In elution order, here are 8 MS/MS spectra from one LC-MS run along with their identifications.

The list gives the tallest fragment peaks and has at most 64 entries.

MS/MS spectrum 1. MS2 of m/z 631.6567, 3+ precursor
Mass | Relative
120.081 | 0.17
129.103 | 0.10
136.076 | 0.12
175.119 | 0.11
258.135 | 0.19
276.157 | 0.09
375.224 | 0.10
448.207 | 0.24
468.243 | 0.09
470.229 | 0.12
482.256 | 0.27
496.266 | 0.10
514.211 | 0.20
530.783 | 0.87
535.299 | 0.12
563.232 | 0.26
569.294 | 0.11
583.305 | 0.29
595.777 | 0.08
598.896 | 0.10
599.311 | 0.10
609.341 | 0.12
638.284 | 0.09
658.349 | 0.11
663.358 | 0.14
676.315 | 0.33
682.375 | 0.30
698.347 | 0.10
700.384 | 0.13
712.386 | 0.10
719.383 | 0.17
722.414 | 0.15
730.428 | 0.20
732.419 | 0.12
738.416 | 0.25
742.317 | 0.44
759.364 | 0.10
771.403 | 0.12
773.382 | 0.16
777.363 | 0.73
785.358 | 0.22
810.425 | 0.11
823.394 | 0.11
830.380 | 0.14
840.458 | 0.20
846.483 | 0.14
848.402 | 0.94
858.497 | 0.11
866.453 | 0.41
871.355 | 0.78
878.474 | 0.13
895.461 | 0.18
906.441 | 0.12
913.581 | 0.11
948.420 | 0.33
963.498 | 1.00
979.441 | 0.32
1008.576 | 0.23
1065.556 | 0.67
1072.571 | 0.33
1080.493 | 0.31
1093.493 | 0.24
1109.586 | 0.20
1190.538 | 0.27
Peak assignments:
| m/z | ion |
|---|---|
| 276.157 | y2 +EK |
| 448.207 | y4 +GD |
| 563.232 | y5 +D |
| 676.315 | y6 +L |
| 777.363 | y7 +T |
| 848.402 | y8 +A |
| 979.441 | y9 +M |
| 1080.493 | y10 +T |
| 700.384 | b7 |
| 129.103 | y1-H2O |
| 830.380 | y8-H2O |
| 583.305 | b6-H2O |
| 682.375 | b7-H2O |
Leading candidate: ITEGTVVLTMATLDGDEK (high)

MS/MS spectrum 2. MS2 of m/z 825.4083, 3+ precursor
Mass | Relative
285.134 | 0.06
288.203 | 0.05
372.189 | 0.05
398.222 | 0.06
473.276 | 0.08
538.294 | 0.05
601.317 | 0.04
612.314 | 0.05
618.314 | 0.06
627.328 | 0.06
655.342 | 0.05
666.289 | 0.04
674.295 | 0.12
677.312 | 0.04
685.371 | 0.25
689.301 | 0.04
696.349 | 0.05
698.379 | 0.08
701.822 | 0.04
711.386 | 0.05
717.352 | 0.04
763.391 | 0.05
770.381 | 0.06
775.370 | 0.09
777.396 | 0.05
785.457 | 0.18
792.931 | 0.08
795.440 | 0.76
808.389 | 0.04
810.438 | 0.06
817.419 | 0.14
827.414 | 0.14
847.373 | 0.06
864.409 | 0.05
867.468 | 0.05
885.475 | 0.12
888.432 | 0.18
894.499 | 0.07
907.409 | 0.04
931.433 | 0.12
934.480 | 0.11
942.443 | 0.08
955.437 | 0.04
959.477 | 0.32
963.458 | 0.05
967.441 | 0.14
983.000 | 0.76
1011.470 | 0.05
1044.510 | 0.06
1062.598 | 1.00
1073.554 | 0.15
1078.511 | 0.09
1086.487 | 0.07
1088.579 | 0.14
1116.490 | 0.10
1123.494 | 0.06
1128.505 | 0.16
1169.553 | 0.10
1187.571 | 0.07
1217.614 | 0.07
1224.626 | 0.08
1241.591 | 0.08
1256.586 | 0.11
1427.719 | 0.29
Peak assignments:
| m/z | ion |
|---|---|
| 618.314 | y5 |
| 817.419 | y7 +AQ |
| 888.432 | y8 +A |
| 959.477 | y9 +A |
| 285.134 | b2 +FH |
| 398.222 | b3 +L |
| 711.386 | b6 +ALE |
| 810.438 | b7 +V |
| 867.468 | b8 +G |
| 666.289 | b12^2 |
| 701.822 | b13^2 +A |
| 942.443 | y9-NH3 |
| 1241.591 | y12-NH3 |
Leading candidate: FHLALEVGSM[Oxidation]DDALAAAQEINDK (fairly high)

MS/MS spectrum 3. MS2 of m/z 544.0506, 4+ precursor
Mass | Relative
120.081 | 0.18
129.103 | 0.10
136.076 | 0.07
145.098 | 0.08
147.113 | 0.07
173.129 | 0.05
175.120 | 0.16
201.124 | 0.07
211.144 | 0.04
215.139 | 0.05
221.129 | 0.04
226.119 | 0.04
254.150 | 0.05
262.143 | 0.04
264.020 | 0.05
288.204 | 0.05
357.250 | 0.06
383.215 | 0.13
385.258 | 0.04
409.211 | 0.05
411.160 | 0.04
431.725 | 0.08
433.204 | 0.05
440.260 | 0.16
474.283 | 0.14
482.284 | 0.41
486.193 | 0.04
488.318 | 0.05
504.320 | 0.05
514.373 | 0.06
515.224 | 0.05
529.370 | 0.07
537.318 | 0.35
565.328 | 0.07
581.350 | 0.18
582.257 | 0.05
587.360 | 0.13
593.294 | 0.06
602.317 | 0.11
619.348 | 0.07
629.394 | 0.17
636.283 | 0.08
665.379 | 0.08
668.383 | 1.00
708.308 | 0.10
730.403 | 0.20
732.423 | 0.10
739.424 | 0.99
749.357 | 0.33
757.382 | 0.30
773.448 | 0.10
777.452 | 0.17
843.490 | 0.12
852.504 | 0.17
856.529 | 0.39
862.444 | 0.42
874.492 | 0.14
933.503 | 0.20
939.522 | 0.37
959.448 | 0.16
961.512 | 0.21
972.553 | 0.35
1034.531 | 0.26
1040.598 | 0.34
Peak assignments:
| m/z | ion |
|---|---|
| 175.120 | y1 +R |
| 383.215 | y3 +AH |
| 482.284 | y4 +V |
| 581.350 | y5 +V |
| 668.383 | y6 +S |
| 739.424 | y7 +A |
| 852.504 | y8 +L |
| 939.522 | y9 +S |
| 1040.598 | y10 +T |
| 1034.531 | b10 |
| 145.098 | a2 |
| 411.160 | DTGH internal |
Leading candidate: TADTGHPQILVTSLASVVAHR (high)

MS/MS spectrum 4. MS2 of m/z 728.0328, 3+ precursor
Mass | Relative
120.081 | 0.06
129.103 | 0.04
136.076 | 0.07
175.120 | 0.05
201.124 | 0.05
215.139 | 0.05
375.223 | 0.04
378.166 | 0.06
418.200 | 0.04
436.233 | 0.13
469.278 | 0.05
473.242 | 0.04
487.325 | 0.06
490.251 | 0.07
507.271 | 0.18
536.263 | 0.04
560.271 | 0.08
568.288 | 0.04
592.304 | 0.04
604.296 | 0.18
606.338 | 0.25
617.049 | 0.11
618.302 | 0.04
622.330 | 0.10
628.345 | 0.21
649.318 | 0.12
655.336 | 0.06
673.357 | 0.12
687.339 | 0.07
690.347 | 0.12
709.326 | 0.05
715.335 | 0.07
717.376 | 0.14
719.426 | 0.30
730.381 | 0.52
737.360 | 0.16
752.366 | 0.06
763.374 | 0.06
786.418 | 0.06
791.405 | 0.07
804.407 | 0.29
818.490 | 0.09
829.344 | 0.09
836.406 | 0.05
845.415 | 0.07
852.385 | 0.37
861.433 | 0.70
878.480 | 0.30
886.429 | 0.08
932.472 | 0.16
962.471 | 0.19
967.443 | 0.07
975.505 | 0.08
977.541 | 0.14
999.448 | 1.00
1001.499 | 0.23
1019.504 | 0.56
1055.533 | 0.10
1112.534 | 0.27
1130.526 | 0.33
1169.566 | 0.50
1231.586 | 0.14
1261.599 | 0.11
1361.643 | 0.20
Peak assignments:
| m/z | ion |
|---|---|
| 375.223 | y3 +VEK |
| 490.251 | y4 +D |
| 604.296 | y5 +N |
| 717.376 | y6 +L |
| 804.407 | y7 +S |
| 861.433 | y8 +G |
| 962.471 | y9 +T |
| 1019.504 | y10 +G |
| 215.139 | b2 +IT |
| 129.103 | y1-H2O |
| 1001.499 | y10-H2O |
| 1130.526 | y11-H2O |
| 1231.586 | y12-H2O |
| 737.360 | y14-H2O^2 |
| 673.357 | b6-H2O |
| 378.166 | TEF internal |
| 120.081 | Imm-F |
Leading candidate: ITVTEFIETEGTGSLNDVEK (fairly high)

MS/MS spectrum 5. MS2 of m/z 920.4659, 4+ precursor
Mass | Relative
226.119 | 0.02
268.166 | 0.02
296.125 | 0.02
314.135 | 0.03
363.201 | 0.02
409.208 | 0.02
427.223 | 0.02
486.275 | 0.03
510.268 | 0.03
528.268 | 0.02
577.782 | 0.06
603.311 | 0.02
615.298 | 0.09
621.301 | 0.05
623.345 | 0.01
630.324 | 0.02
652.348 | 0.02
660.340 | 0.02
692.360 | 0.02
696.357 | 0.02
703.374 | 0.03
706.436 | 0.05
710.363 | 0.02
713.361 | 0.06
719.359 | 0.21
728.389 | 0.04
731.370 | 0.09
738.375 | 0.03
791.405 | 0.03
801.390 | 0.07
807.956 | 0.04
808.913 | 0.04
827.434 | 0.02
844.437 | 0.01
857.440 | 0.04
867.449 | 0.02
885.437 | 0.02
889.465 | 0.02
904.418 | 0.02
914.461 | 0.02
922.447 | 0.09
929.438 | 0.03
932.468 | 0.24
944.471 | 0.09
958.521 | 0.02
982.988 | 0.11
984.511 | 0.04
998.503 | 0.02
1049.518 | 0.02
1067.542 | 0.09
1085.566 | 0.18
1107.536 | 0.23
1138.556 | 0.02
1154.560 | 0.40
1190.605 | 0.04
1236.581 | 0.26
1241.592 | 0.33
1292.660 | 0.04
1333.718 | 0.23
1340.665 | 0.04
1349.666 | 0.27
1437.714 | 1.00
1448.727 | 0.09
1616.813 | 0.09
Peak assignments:
| m/z | ion |
|---|---|
| 363.201 | y3 +TSR |
| 801.390 | y7 |
| 929.438 | y8 +Q |
| 1154.560 | y10 +PQ |
| 577.782 | y10^2 |
| 1241.592 | y11 +S |
| 621.301 | y11^2 |
| 1340.665 | y12 +V |
| 1437.714 | y13 +P |
| 719.359 | y13^2 |
| 932.468 | y17^2 |
| 982.988 | y18^2 +T |
| 226.119 | b3 +GAP |
| 486.275 | b5 +FI |
| 660.340 | b7 +SS |
| 731.370 | b8 +A |
| 885.437 | b10 +PG |
| 1085.566 | b12 +SL |
| 710.363 | y13-H2O^2 |
| 713.361 | b8-H2O |
| 867.449 | b10-H2O |
| 1067.542 | b12-H2O |
| 1292.660 | b15-H2O |
| 296.125 | PES-H2O internal |
| 314.135 | PES internal |
| 427.223 | VTPE internal |
| 623.345 | PESLPV internal |
Leading candidate: GAPFISSAPGSLPAGASFVTPESLPVSPQQSVHDTSR (fairly high)

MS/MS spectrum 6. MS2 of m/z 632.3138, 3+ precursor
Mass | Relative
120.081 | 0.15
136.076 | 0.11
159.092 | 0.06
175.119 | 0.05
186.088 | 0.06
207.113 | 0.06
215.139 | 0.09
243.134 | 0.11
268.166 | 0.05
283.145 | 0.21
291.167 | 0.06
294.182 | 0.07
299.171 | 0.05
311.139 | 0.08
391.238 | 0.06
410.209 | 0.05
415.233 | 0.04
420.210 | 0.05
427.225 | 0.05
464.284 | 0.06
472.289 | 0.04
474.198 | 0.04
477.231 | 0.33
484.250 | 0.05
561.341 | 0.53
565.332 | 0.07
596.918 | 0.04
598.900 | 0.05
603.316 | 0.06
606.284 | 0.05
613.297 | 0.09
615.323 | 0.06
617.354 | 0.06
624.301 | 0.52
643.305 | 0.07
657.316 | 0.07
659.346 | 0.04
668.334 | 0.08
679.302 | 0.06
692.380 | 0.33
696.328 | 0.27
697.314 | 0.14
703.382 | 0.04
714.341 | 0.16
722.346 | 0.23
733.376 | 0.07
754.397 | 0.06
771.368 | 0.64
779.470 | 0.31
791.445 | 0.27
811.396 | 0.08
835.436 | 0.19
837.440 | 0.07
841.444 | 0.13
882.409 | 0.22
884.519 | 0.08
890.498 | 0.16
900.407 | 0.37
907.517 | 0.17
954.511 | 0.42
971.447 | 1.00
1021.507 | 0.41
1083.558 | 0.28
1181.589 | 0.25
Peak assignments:
| m/z | ion |
|---|---|
| 291.167 | y3 +GSK |
| 420.210 | y4 +E |
| 477.231 | y5 +G |
| 624.301 | y6 +F |
| 771.368 | y7 +F |
| 900.407 | y8 +E |
| 971.447 | y9 +A |
| 1181.589 | y11 +PL |
| 186.088 | b2 +AN |
| 299.171 | b3 +L |
| 427.225 | b4 +Q |
| 484.250 | b5 +G |
| 613.297 | b6 +E |
| 714.341 | b7 +T |
| 811.396 | b8 +P |
| 606.284 | y6-H2O |
| 882.409 | y8-H2O |
| 410.209 | b4-NH3 |
| 696.328 | b7-H2O |
| 697.314 | b7-NH3 |
| 120.081 | Imm-F |
Leading candidate: ANLQGETPLAEFFGEGSK (high)

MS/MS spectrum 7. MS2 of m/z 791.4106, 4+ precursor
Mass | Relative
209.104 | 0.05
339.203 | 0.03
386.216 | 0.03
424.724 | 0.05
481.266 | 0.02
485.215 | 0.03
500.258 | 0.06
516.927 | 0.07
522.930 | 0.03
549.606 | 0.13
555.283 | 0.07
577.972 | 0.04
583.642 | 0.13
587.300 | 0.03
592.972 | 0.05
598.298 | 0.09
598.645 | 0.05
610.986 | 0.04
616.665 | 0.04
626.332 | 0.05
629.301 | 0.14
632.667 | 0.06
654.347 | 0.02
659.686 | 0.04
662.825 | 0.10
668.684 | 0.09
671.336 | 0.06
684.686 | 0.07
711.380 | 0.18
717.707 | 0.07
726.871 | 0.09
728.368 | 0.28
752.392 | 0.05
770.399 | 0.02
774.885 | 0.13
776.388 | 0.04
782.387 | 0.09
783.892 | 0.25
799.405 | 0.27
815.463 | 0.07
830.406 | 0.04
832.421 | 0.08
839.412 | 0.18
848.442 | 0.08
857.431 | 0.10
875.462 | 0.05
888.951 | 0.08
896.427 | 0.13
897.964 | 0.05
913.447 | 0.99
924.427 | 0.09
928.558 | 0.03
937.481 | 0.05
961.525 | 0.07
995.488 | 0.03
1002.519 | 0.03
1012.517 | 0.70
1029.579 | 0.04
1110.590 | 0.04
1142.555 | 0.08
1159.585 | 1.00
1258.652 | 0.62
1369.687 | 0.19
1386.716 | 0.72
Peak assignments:
| m/z | ion |
|---|---|
| 386.216 | y4 |
| 500.258 | y5 +N |
| 629.301 | y6 +E |
| 728.368 | y7 +V |
| 799.405 | y8 +A |
| 913.447 | y9 +N |
| 1012.517 | y10 +V |
| 1159.585 | y11 +F |
| 1258.652 | y12 +V |
| 1386.716 | y13 +Q |
| 209.104 | b2 +HA |
| 485.215 | b4 +FE |
| 598.298 | b5 +I |
| 711.380 | b6 +I |
| 848.442 | b7 +H |
| 424.724 | b7^2 |
| 961.525 | b8 +L |
| 481.266 | b8^2 |
| 662.825 | b11^2 +M[Oxidation]TD |
| 726.871 | b12^2 +K |
| 783.892 | b13^2 +N |
| 522.930 | b13^3 |
| 832.421 | b14^2 +P |
| 555.283 | b14^3 |
| 888.951 | b15^2 +I |
| 592.972 | b15^3 |
| 1002.519 | b17^2 +QV |
| 668.684 | b17^3 |
| 717.707 | b18^3 +F |
| 782.387 | y8-NH3 |
| 896.427 | y9-NH3 |
| 995.488 | y10-NH3 |
| 1142.555 | y11-NH3 |
| 1369.687 | y13-NH3 |
| 774.885 | b13-H2O^2 |
| 339.203 | PIQ internal |
Leading candidate: HAFEIIHLM[Oxidation]TDKNPIQVFVNAVENGGPR (high)

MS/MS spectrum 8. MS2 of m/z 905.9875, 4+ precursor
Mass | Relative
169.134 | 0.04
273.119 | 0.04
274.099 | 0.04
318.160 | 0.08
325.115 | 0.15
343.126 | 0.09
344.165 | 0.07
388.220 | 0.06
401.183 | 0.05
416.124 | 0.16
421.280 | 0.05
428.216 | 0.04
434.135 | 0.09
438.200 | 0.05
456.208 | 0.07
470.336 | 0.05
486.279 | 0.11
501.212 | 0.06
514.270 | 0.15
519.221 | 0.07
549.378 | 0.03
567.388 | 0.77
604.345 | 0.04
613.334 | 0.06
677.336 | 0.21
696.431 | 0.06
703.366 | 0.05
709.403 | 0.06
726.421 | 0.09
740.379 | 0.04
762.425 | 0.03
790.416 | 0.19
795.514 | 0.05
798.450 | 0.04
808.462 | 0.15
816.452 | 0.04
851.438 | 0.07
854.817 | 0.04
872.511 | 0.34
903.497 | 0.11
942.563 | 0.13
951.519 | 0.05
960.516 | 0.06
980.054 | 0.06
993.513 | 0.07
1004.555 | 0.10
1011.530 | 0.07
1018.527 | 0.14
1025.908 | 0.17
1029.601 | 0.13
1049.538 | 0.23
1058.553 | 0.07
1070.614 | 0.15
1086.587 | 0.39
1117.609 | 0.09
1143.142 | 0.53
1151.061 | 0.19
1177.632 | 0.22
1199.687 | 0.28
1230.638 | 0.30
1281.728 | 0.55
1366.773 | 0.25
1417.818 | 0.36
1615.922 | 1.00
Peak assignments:
| m/z | ion |
|---|---|
| 470.336 | y4 |
| 567.388 | y5 +P |
| 696.431 | y6 +E |
| 942.563 | y8 +FV |
| 1070.614 | y9 +Q |
| 604.345 | y10^2 +H |
| 1417.818 | y12 +PL |
| 709.403 | y12^2 |
| 1615.922 | y14 +PT |
| 808.462 | y14^2 |
| 872.511 | y15^2 +K |
| 1086.587 | y19^2 |
| 1143.142 | y20^2 +L |
| 762.425 | y20^3 |
| 1199.687 | y21^2 +I |
| 274.099 | b3 +DGT |
| 434.135 | b4 +C[Carbamidomethyl] |
| 1151.061 | b21^2 |
| 416.124 | b4-H2O |
| 344.165 | PVM[Oxidation] internal |
| 401.183 | PVM[Oxidation]G internal |
| 421.280 | PPLL internal |
| 514.270 | PVM[Oxidation]GL internal |
Leading candidate: DGTC[Carbamidomethyl]IPVM[Oxidation]GLYILDVVDKPTPLHQFVEPPLLK (fairly high)

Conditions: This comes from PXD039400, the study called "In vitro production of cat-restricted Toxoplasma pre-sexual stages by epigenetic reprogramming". The study's record names Homo sapiens and Toxoplasma gondii RH. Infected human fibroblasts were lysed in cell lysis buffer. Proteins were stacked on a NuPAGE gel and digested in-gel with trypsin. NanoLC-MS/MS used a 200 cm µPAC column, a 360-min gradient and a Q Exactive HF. The sample: strain: RH AP2XII-1 mAID / AP2XI-2 mAID; material: infected human foreskin fibroblast cells; genotype: AP2XII-1 and AP2XI-2 conditional double knockdown (auxin-inducible degron); treatment: indole-3-acetic acid (AP2 depletion); time: 48 h; medium: DMEM with 10% fetal bovine serum. Proteins were proteolysed with trypsin. The mass spectrometer was Q Exactive HF.